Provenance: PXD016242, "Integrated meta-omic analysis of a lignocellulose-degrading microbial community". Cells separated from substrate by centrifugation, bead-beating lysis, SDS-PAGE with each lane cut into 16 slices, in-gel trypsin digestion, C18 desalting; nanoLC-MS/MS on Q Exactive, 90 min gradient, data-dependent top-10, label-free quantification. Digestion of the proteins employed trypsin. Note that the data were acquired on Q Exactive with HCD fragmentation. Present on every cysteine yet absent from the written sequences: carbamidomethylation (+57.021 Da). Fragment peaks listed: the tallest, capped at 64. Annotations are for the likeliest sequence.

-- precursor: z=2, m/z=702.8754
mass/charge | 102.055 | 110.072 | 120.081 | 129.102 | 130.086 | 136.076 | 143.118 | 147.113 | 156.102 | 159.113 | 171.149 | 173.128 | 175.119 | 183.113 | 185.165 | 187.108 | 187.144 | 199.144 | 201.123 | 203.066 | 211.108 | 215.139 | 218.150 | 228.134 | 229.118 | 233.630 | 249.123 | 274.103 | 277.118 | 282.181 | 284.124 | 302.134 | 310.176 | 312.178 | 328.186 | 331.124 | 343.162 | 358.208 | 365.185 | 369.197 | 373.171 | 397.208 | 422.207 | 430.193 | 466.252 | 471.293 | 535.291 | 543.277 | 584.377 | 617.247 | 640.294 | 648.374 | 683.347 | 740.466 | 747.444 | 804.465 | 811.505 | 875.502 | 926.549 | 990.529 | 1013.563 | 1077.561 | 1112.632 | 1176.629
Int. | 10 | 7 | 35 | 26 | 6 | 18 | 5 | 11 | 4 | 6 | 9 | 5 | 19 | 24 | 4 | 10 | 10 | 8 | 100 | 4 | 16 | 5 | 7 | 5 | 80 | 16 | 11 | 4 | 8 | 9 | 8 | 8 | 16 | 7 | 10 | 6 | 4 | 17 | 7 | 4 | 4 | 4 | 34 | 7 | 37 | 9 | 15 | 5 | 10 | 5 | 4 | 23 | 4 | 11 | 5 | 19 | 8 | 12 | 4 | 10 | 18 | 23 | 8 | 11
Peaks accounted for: a1 = 102.055 | y1-H2O = 129.102 | y1-NH3 = 130.086 | y1 = 147.113 | int VS-CO = 159.113 | int VV-CO = 171.149 | int VS = 187.108 | int VV = 199.144 | a2 = 201.123 | int SD = 203.066 | b2-H2O = 211.108 | y2 = 218.150 | int AGV = 228.134 | b2 = 229.118 | int SDA = 274.103 | int VSD-H2O = 284.124 | int VSD = 302.134 | b3-H2O = 310.176 | b3 = 328.186 | int SDAG = 331.124 | int DAGV = 343.162 | y4-CH4SO = 358.208 | y3 = 365.185 | int VSDA = 373.171 | b4-H2O = 397.208 | y4 = 422.207 | y5-CH4SO = 471.293 | y5 = 535.291 | y6-CH4SO = 584.377 | b7-H2O = 640.294 | y6 = 648.374 | y8-CH4SO = 740.466 | y7 = 747.444 | y8 = 804.465 | y9-CH4SO = 811.505 | y9 = 875.502 | y10 = 990.529 | y11-CH4SO = 1013.563 | y11 = 1077.561 | y12-CH4SO = 1112.632 | y12 = 1176.629
Leading candidate: EVVSDAGVLIGM(+15.99)AK
ID confidence: very strong, 99%
Chemical formula: C60H105N15O21S | Precursor mass error: +2.3 ppm | Explained intensity: 71% | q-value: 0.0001 | Protein match: Extracellular solute-binding protein family 3 (TEPIRE1_0861, F4LX01) | Location: 65-78 | Precursor neutral mass: 1403.736 Da